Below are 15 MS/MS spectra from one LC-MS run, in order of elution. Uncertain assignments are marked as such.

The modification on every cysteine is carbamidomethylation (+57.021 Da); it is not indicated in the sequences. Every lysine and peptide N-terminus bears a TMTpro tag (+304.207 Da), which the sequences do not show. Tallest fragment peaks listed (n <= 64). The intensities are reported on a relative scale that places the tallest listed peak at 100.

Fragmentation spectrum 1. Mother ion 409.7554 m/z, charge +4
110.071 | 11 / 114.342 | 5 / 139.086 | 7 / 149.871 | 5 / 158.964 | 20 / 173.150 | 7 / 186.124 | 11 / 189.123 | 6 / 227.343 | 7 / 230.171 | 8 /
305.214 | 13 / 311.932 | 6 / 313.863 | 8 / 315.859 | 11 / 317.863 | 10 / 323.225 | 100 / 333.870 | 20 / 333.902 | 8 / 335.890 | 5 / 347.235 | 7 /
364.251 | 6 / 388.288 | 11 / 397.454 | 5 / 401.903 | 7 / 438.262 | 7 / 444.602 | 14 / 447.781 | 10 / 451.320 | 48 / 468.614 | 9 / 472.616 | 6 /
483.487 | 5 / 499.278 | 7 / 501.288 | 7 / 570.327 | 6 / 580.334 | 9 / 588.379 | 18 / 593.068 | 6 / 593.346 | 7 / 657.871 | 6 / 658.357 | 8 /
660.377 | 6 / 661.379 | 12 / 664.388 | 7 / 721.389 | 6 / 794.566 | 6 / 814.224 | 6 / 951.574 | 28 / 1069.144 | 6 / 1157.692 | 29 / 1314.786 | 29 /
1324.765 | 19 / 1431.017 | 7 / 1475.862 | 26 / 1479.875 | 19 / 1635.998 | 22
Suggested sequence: unassigned

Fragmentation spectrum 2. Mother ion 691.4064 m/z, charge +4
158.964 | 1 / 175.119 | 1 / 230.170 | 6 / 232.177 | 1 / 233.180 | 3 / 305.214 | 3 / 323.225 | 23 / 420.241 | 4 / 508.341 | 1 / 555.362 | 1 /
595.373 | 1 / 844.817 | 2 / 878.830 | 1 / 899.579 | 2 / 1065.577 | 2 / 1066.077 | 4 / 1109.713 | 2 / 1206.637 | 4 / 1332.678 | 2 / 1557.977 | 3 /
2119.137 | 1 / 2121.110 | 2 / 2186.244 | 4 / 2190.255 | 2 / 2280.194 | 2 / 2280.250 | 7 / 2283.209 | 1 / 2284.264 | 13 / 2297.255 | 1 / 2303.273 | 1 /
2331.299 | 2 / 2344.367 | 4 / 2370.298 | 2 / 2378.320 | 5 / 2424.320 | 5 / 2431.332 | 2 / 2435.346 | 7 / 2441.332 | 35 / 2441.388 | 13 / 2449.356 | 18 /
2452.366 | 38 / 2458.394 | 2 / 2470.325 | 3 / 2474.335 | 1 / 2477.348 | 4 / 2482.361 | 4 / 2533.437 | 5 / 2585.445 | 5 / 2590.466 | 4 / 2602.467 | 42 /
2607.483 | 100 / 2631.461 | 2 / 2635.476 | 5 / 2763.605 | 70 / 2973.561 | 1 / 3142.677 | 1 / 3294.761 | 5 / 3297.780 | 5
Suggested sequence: unassigned

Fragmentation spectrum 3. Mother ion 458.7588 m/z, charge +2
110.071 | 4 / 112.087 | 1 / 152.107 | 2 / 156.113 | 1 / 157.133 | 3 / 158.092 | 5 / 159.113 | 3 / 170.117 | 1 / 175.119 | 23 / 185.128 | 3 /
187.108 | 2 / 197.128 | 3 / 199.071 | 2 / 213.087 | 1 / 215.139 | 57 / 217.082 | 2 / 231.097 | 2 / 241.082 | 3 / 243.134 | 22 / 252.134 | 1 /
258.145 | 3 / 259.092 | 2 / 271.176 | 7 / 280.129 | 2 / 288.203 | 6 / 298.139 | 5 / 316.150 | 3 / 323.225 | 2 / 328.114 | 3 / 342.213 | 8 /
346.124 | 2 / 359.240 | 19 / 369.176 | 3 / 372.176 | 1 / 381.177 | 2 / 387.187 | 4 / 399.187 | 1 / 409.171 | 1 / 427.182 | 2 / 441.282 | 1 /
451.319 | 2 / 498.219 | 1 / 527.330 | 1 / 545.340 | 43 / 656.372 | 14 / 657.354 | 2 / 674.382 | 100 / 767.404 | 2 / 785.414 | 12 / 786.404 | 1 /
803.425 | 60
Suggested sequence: none found

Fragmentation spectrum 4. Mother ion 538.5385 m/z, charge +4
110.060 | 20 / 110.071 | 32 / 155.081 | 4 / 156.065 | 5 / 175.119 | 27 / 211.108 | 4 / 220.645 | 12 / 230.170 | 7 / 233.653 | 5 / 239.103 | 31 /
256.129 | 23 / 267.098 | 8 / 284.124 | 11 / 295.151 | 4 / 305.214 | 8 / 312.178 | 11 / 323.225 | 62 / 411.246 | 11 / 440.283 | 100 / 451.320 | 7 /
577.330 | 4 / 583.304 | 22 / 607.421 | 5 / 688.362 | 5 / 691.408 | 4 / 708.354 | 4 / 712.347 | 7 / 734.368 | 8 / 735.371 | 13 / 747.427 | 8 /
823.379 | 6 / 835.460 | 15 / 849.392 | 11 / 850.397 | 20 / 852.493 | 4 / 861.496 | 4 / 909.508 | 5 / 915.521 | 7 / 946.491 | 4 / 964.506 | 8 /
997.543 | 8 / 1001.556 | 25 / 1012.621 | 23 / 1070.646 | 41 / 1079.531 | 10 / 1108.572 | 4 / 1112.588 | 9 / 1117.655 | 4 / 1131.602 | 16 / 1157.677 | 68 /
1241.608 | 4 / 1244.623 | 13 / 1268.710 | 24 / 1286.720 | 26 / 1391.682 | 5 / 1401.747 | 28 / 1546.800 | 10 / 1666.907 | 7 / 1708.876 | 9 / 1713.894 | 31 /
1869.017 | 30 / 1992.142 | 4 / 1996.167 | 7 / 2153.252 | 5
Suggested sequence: no reliable match

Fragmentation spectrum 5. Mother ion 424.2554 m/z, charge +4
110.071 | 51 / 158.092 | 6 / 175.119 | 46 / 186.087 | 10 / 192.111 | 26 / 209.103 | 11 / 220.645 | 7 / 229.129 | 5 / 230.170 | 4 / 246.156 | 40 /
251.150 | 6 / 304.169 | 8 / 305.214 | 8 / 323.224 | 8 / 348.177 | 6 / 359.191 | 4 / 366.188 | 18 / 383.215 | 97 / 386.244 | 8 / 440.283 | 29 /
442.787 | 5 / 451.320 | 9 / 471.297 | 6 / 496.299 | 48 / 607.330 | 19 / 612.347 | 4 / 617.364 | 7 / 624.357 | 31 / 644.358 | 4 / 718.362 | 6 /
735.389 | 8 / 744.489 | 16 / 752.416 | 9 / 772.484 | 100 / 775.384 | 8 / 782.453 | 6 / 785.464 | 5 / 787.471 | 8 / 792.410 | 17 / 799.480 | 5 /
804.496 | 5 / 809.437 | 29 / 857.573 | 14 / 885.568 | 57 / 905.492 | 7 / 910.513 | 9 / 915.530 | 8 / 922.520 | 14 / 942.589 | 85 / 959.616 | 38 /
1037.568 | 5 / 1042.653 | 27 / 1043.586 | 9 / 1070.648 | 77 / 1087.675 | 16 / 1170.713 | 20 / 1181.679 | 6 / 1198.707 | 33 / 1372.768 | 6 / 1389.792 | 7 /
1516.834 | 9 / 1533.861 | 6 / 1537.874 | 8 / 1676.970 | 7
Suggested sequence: none found

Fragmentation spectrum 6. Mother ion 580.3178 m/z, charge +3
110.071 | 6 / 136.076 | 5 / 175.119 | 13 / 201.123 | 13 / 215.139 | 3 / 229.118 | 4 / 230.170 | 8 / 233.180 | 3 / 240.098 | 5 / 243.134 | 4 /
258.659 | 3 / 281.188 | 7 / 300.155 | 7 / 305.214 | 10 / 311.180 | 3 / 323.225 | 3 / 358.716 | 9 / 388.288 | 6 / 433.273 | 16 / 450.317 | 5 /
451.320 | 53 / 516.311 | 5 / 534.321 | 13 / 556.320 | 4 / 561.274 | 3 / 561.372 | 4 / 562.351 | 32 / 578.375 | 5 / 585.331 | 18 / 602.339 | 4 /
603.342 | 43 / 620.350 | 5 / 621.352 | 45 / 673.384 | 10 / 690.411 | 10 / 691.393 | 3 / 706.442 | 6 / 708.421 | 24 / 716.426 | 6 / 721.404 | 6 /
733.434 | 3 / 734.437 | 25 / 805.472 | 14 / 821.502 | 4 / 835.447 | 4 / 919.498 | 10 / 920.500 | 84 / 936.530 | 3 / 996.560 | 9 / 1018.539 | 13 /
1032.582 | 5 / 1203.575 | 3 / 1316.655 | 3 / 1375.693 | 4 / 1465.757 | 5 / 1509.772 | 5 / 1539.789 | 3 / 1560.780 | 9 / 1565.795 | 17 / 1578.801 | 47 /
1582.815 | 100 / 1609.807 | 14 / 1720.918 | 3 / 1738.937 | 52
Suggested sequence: none found

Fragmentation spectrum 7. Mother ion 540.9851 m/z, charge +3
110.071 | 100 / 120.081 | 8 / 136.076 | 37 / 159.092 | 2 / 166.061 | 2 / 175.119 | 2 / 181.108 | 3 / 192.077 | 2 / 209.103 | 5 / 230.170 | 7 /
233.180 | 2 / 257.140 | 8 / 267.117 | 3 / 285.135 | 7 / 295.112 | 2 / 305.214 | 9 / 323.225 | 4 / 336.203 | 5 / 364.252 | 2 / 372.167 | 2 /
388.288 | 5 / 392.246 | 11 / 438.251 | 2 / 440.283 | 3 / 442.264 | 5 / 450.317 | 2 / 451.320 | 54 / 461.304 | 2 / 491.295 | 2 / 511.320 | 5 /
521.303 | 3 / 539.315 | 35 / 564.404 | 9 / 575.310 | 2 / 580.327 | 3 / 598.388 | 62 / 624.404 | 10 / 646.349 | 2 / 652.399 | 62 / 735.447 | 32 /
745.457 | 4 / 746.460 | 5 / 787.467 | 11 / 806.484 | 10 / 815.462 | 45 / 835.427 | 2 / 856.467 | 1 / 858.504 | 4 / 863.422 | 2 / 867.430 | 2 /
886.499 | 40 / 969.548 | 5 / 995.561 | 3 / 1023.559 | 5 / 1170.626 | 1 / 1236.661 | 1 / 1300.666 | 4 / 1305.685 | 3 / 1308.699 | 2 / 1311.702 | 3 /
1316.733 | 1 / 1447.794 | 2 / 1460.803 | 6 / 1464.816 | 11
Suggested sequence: SFLYAHFK (confidence 99%)
Identified fragments: 110.07 immonium H, 120.08 immonium F, 136.08 immonium Y, 181.11 int. AH-CO, 209.10 int. AH, 257.14 int. HF-CO, 285.14 int. HF, 305.21 whole tag, 364.25 a1, 372.17 int. YAH, 392.25 b1, 451.32 y1, 511.32 a2, 521.30 b2-H2O, 539.32 b2, 598.39 y2, 624.40 a3, 652.40 b3, 735.45 y3, 787.47 a4, 806.48 y4, 815.46 b4, 858.50 a5, 886.50 b5, 969.55 y5, 995.56 a6, 1023.56 b6, 1170.63 b7

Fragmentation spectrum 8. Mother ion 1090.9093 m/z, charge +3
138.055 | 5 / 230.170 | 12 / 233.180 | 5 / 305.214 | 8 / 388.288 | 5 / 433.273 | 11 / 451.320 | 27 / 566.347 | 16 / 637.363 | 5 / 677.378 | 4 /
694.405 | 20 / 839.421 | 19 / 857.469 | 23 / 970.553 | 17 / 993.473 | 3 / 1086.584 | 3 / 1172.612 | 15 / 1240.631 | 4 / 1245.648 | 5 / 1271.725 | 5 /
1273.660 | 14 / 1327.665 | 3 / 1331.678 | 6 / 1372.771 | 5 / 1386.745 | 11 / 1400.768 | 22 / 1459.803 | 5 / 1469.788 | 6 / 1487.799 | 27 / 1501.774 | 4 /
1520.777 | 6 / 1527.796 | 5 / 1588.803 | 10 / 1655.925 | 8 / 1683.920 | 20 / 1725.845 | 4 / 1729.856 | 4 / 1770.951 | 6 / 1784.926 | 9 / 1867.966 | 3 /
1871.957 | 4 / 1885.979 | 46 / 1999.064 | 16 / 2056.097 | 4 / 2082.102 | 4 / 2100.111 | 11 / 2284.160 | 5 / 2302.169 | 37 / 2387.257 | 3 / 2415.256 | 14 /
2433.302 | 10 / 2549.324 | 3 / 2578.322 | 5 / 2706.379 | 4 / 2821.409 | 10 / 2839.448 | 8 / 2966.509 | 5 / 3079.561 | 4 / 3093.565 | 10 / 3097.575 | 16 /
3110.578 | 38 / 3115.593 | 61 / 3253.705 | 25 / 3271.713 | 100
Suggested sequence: unknown

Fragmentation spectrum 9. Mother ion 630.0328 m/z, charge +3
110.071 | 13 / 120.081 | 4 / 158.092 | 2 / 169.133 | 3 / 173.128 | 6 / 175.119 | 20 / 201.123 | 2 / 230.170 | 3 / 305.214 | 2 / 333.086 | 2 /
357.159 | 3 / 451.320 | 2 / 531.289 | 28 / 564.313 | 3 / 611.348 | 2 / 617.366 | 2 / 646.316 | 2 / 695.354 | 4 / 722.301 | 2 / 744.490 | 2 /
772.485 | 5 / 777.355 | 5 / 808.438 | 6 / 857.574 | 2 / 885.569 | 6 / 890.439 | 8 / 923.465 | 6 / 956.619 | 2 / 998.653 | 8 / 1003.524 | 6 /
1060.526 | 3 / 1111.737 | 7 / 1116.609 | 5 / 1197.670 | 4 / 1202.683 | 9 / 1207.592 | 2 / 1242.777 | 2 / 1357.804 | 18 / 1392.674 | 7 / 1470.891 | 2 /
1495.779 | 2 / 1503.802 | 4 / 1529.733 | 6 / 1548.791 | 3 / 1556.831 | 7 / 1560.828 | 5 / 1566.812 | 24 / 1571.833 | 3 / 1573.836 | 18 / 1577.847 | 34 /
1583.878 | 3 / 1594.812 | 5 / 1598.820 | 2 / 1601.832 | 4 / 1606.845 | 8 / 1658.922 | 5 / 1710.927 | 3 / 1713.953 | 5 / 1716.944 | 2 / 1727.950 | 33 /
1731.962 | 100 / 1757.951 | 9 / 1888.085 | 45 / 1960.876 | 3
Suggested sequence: none found

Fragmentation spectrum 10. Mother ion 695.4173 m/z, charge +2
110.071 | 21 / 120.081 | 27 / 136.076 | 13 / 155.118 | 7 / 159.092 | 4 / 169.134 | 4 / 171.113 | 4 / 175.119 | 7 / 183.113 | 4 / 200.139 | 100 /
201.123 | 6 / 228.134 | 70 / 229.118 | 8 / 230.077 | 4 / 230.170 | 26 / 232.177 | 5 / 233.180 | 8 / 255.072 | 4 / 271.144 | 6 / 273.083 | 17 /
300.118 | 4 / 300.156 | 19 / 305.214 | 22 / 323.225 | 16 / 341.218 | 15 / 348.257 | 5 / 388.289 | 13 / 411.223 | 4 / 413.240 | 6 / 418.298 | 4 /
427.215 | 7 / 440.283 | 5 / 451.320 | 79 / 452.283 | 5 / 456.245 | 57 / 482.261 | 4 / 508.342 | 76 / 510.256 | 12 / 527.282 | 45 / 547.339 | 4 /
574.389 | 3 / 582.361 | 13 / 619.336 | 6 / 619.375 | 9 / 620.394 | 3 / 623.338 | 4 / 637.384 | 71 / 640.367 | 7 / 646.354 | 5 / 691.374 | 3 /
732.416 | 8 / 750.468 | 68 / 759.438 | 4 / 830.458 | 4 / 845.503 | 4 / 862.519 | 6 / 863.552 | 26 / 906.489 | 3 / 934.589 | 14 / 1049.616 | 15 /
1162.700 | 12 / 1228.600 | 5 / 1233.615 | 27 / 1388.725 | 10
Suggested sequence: none found

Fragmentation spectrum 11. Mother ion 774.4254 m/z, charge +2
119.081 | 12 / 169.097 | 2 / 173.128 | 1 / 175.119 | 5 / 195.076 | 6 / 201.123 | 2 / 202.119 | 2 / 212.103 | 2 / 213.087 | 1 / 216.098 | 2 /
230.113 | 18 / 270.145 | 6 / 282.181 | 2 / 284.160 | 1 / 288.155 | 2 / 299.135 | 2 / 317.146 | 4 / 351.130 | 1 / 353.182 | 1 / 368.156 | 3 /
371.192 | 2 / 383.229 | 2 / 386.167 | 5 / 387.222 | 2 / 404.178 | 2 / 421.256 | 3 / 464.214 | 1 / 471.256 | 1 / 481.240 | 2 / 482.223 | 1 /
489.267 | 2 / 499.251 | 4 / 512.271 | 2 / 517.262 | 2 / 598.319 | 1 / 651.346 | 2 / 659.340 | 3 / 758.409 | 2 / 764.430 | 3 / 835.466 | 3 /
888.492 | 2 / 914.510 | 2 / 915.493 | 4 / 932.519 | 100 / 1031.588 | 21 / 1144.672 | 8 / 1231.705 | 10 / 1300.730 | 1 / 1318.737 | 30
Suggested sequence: no reliable match

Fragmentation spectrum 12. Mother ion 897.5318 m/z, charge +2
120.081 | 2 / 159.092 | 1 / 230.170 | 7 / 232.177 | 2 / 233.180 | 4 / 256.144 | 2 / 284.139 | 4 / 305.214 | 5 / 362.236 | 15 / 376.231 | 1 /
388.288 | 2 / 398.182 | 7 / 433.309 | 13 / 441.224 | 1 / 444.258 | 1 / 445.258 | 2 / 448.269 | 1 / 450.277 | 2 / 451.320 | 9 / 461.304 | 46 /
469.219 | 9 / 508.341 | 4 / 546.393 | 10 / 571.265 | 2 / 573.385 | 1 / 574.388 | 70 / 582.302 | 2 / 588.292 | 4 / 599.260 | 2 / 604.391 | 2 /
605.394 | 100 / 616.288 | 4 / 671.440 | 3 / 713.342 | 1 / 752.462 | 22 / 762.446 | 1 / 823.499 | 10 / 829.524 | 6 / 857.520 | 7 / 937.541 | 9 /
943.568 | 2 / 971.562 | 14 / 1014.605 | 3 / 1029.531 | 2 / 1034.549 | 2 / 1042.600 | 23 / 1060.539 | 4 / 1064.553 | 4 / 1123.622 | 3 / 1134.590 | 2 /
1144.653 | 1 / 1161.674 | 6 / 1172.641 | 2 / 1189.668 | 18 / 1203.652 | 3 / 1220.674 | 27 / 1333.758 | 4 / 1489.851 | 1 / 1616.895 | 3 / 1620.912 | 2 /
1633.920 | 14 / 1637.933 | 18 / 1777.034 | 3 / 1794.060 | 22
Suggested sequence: unassigned

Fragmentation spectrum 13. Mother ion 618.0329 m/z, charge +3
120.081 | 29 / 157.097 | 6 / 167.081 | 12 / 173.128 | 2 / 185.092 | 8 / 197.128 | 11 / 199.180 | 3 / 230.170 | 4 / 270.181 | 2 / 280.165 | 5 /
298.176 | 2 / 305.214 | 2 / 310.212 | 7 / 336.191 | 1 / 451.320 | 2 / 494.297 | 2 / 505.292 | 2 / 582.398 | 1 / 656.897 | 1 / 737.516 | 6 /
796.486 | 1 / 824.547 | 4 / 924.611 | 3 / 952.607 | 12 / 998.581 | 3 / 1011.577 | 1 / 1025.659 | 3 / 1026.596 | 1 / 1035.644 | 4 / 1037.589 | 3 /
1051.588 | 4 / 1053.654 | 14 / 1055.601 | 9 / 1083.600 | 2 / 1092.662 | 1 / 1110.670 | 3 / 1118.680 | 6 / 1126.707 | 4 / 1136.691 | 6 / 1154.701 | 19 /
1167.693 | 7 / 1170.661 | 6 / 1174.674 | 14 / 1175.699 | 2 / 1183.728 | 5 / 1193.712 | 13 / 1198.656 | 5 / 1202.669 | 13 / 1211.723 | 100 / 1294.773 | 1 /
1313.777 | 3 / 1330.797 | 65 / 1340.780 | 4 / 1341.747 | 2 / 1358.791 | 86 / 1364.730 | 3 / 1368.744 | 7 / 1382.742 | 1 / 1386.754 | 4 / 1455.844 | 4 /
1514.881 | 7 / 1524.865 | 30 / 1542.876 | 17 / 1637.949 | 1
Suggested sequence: no peptide assigned

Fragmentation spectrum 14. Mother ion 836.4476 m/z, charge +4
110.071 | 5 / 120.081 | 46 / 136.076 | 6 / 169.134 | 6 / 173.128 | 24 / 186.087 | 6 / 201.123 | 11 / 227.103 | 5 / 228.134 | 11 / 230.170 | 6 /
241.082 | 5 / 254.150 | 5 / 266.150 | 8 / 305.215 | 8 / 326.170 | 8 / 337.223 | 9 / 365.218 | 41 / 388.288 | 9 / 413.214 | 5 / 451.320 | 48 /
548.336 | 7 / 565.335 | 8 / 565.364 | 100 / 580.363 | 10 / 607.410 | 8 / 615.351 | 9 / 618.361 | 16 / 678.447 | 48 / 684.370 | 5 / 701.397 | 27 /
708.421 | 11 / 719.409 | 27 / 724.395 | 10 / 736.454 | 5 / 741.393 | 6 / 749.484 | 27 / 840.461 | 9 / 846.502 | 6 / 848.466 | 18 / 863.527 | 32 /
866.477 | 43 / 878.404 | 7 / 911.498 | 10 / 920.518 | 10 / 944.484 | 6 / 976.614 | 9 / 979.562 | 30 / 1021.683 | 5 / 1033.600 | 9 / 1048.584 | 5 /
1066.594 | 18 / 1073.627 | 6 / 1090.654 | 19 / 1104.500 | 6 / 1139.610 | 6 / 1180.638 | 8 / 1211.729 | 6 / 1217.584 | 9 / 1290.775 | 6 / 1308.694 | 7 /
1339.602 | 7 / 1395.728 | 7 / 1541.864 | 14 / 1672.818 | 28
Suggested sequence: not identified

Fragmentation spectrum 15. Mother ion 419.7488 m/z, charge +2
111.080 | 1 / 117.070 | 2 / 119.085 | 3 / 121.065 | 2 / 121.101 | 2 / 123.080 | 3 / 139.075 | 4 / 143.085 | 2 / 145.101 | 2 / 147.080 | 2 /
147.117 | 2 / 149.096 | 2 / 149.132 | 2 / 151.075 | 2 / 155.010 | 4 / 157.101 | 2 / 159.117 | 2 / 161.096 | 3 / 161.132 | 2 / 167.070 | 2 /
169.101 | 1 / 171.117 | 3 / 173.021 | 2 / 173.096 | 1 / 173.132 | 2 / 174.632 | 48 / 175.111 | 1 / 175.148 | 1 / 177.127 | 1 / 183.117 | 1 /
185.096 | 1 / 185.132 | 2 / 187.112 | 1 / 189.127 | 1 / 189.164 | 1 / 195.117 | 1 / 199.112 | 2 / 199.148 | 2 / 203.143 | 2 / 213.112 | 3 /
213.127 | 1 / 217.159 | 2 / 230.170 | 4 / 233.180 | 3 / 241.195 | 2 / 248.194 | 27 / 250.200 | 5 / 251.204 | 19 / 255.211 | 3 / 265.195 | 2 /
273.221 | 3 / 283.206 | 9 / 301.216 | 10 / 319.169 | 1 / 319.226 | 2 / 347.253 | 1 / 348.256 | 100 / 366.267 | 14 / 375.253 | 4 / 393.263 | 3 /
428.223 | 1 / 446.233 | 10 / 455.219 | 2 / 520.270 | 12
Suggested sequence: not identified

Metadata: Material from Rattus norvegicus was analysed. Sample details: material: hippocampus; time: young adult (8 weeks old at start); tmt mix: ethanol gavage and water gavage rats; fraction: 23. Proteins were digested with trypsin. Acquisition instrument: Q Exactive HF.